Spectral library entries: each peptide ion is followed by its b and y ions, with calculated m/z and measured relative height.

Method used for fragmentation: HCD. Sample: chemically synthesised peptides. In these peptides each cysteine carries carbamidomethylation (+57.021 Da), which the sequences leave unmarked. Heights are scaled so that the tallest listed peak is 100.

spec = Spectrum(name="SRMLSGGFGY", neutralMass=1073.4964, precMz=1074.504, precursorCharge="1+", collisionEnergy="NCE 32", MZ=[182.081,239.103,244.140,375.181,488.265,500.214,587.246,632.318,700.330,831.371,836.408,893.430], h=[22,22,52,25,25,22,45,30,32,27,32,100], annotation=["y1","y2","b2","b3","b4","y5","y6","b6","y7","y8","b8","b9"])

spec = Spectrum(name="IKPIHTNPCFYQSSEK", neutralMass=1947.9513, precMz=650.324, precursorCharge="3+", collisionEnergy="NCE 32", MZ=[147.113,242.186,276.155,363.187,402.740,450.219,573.250,578.278,741.341,749.325,805.867,854.393,888.410,918.441,1048.440,1145.493,1259.536,1360.584,1497.643], h=[23,20,3,11,3,24,31,17,26,62,4,100,30,12,14,73,25,24,5], annotation=["y1","b2","y2","y3","b7++","y4","y9++","y5","y6","y12++","y13++","y14++","y7","y15++","y8","y9","y10","y11","y12"])

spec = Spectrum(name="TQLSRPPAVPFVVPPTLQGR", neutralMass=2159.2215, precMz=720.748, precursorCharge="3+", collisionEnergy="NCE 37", MZ=[175.119,230.114,336.195,343.198,360.199,384.722,426.240,473.283,475.775,524.301,574.331,586.331,597.835,647.369,671.383,768.436,851.473,867.505,909.523,950.542,966.065,966.573,1113.641,1194.663,1210.694,1293.731,1392.800], h=[4,11,9,2,2,28,3,3,6,11,6,9,4,2,25,100,10,16,1,46,4,14,4,10,6,5,3], annotation=["y1","b2","y6++","b3","y3","y7++","b8++","y4","b9++","b10++","y5","b5","b11++","b12++","y6","y7","b8","y8","y17++","b9","y18++","y9","y10","b11","y11","b12","b13"])

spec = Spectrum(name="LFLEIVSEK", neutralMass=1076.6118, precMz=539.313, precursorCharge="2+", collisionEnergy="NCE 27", MZ=[147.113,261.160,276.155,363.187,374.244,409.237,462.256,482.771,503.286,575.340,616.370,704.383,817.467,964.535], h=[2,67,1,14,6,7,11,4,5,18,1,33,100,18], annotation=["y1","b2","y2","y3","b3","y7++","y4","y8++","b4","y5","b5","y6","y7","y8"])